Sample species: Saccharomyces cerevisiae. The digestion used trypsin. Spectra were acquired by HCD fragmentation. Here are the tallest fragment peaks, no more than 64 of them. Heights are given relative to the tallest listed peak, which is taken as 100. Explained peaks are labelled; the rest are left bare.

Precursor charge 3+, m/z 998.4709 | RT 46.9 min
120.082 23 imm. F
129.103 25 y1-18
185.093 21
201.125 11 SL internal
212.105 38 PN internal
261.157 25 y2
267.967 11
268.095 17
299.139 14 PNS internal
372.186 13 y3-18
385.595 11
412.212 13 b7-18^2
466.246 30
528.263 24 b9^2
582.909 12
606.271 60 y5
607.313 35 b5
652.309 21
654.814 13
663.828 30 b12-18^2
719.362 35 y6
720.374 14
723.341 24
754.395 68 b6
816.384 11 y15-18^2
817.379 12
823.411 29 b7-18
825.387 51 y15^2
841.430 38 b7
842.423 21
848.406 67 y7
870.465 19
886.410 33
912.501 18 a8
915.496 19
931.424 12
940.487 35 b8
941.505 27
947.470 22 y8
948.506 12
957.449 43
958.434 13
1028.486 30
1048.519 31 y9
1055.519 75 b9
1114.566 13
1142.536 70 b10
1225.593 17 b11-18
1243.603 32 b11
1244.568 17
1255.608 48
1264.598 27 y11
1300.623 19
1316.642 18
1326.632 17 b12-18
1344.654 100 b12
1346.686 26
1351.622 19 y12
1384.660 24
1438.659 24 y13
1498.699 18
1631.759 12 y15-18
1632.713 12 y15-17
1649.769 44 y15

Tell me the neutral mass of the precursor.
Neutral mass: 2992.391 Da; formula: (m/z − 1.00728) × 3.

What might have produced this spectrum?
RYSSLFSVDSTTPNSSSETVELSEENK
Probability correct: 99%

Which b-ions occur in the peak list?
b5, b6, b7, b8, b9, b10, b11 and b12.

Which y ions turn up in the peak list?
y2, y5, y6, y7, y8, y9, y11, y12, y13 and y15.